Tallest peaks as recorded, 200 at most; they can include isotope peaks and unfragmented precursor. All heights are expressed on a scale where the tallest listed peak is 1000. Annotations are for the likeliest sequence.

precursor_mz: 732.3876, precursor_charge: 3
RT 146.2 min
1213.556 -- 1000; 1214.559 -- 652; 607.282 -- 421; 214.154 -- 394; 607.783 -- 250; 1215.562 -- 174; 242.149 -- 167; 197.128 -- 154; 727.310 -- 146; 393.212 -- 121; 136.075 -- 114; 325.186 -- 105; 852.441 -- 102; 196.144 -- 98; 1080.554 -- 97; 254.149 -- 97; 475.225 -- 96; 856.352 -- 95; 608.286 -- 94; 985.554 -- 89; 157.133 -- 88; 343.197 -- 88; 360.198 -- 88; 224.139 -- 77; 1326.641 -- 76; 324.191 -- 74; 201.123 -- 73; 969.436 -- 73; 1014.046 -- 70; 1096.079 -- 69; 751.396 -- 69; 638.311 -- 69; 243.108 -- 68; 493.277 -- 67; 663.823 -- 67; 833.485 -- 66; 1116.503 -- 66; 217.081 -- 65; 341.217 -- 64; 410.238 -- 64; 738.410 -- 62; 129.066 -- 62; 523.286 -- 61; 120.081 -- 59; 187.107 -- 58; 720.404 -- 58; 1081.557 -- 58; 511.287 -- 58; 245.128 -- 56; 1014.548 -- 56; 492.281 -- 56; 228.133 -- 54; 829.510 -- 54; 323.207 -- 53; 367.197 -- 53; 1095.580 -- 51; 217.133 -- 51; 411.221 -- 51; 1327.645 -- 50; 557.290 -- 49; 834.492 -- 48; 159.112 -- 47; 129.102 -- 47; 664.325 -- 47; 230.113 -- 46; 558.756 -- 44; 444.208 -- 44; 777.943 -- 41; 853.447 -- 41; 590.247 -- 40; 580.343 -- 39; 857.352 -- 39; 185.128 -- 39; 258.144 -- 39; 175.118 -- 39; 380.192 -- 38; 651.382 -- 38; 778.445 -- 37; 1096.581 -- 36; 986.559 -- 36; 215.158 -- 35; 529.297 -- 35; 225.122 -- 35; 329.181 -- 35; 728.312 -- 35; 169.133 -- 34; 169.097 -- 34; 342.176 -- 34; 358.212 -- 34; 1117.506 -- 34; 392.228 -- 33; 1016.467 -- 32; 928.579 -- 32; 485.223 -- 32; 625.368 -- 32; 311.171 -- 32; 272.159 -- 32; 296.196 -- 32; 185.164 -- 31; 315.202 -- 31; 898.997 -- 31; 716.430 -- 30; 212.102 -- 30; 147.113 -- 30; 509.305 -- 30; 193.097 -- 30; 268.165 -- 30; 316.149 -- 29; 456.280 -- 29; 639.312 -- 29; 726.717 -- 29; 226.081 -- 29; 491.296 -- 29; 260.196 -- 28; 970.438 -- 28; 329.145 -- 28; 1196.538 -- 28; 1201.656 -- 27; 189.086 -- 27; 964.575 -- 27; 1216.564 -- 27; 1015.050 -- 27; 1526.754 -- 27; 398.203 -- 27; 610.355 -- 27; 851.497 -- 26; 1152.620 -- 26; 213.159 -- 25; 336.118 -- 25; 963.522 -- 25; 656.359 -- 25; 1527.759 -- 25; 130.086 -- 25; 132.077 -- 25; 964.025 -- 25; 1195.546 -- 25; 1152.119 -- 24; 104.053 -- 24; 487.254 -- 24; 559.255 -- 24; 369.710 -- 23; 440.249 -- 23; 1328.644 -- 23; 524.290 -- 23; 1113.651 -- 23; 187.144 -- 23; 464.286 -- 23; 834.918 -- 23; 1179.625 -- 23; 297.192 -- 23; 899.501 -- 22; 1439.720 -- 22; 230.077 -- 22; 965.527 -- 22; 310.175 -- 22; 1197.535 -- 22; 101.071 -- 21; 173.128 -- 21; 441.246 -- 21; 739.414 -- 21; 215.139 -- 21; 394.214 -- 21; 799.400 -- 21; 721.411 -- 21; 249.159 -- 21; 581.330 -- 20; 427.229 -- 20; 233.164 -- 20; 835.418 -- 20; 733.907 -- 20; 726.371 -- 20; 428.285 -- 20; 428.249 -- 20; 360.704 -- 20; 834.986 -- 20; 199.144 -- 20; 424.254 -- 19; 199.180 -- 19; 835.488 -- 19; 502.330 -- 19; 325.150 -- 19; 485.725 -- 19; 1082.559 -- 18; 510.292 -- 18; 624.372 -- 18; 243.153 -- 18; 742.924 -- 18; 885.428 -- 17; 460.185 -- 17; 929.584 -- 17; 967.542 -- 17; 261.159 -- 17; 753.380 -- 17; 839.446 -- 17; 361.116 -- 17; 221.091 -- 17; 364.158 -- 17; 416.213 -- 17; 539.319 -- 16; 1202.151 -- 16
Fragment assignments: 101.071 = a1 | 120.081 = immonium F | 159.112 = int(VS-CO) | 169.097 = int(VS-H2O) | 173.128 = int(SL-CO) | 175.118 = y1 | 185.164 = int(IV-CO) | 187.107 = int(VS) | 201.123 = int(SL) | 212.102 = int(AAS-H2O) | 213.159 = int(IV) | 214.154 = a2 | 215.158 = a2 13C | 217.133 = int(PF-CO) | 224.139 = b2-H2O | 225.122 = b2-NH3 | 230.113 = int(AAS) | 233.164 = int(FL-CO) | 242.149 = b2 | 243.153 = b2 13C | 245.128 = int(PF) | 254.149 = int(ASL-H2O) | 258.144 = int(SVA) | 261.159 = int(FL) | 272.159 = int(ASL) | 323.207 = b3-H2O | 324.191 = b3-NH3 | 329.181 = int(SVAA) | 341.217 = b3 | 343.197 = int(AASL) | 358.212 = int(IPF) | 360.198 = y3 | 364.158 = y6²⁺ | 380.192 = int(LEH) | 410.238 = b4-H2O | 411.221 = b4-NH3 | 428.249 = b4 | 475.225 = y4 | 485.223 = y8²⁺ | 485.725 = y8²⁺ 13C | 487.254 = int(PFLE) | 509.305 = b5-H2O | 510.292 = b5-NH3 | 558.756 = y9²⁺ | 559.255 = y9²⁺ 13C | 580.343 = b6-H2O | 581.330 = b6-NH3 | 590.247 = y5 | 607.282 = y10²⁺ | 607.783 = y10²⁺ 13C | 608.286 = y10²⁺ 13C2 | 651.382 = b7-H2O | 663.823 = y11²⁺ | 664.325 = y11²⁺ 13C | 727.310 = y6 | 728.312 = y6 13C | 738.410 = b8-H2O | 739.414 = b8-H2O 13C | 799.400 = y14²⁺ | 834.918 = y15²⁺ | 835.418 = y15²⁺ 13C | 851.497 = b9-H2O | 856.352 = y7 | 857.352 = y7 13C | 964.575 = b10-H2O | 969.436 = y8 | 970.438 = y8 13C | 1116.503 = y9 | 1117.506 = y9 13C | 1195.546 = y10-H2O | 1196.538 = y10-NH3 | 1197.535 = y10-NH3 13C | 1213.556 = y10 | 1214.559 = y10 13C | 1215.562 = y10 13C2 | 1216.564 = y10 13C3 | 1326.641 = y11 | 1327.645 = y11 13C | 1328.644 = y11 13C2 | 1439.720 = y12 | 1526.754 = y13 | 1527.759 = y13 13C
Proposed peptide: QIVSVAASLIPFLEHDDANR
Estimated confidence: 0.99
Mods: none | Formula: C97H155N27O31 | Monoisotopic mass: 2194.1382 Da | Precursor error: +1.2 ppm | Explained intensity: 59% | Bonds covered: 17 of 19 | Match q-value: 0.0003 | Precursor neutral mass: 2194.141 Da | Order not fixed by the main ion series: Q1-I2, A18-N19

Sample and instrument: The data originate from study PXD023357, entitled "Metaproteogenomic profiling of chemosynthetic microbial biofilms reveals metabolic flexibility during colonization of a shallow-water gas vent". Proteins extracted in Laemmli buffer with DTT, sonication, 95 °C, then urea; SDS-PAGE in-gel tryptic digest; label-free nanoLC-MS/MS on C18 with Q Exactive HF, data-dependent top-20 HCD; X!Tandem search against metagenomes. Sample conditions: organism: microbial mat metagenome (Epsilon- and Gammaproteobacteria); material: filamentous microbial biofilm; setting: shallow-water marine gas vent, about 3 m depth; extract: total protein, Laemmli buffer and urea, in-gel trypsin digest; method: label-free nanoLC-MS/MS, C18, Q Exactive HF, data-dependent acquisition. Protease for the digest: trypsin.